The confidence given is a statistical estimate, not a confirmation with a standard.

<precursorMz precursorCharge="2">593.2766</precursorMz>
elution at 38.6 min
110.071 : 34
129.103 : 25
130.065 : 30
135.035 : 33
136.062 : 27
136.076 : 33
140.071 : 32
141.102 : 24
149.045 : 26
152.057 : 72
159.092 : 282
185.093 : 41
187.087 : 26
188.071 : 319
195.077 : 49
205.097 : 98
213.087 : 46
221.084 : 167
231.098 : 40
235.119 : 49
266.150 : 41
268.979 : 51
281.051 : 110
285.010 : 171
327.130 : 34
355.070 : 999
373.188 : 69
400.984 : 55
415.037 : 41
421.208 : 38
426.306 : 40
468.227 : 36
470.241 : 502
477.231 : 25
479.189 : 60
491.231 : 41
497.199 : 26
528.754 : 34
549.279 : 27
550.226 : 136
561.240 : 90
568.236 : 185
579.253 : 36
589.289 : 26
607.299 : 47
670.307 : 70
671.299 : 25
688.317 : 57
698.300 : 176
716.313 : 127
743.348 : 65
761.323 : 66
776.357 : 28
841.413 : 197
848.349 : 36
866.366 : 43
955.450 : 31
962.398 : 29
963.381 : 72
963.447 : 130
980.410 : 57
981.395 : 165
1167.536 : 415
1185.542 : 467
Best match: ETNPHHPPAW
Estimated confidence: 0.99
Modified residues: none | Molecular formula: C54H72N16O15 | Monoisotopic mass: 1184.5363 Da | Precursor error: +2.0 ppm | Backbone bonds with an ion: 7 of 9 | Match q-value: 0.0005 | From protein: Pre-mRNA-processing factor 6 (PRPF6, O94906) | Protein positions: 303-312 | Protein's organism: Homo sapiens | Measured neutral mass: 1184.539 Da | Order taken from the database: P4-H5, P8-A9
Annotation: 110.071 immonium H | 159.092 immonium W | 187.087 y1-18 | 205.097 y1 | 213.087 b2-18 | 231.098 b2 | 266.150 internal PPA | 327.130 b3-18 | 373.188 y3 | 421.208 y7^2 | 470.241 y4 | 491.231 b9^2 | 528.754 y9^2 | 561.240 b5-18 | 579.253 b5 | 607.299 y5 | 688.317 a6 | 698.300 b6-18 | 716.313 b6 | 841.413 y7 | 955.450 y8 | 963.447 b9-18 | 1185.542 parent

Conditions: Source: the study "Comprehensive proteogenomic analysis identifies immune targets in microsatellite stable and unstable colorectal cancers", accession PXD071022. Derived from Homo sapiens. Sample conditions: material: primary tumor tissue (large intestine); clinical group: colorectal adenocarcinoma; extract: HLA class I peptides (W6/32 immunoprecipitation). The peptides under study were measured in the absence of a protease digestion step. Source instrument: Orbitrap Ascend.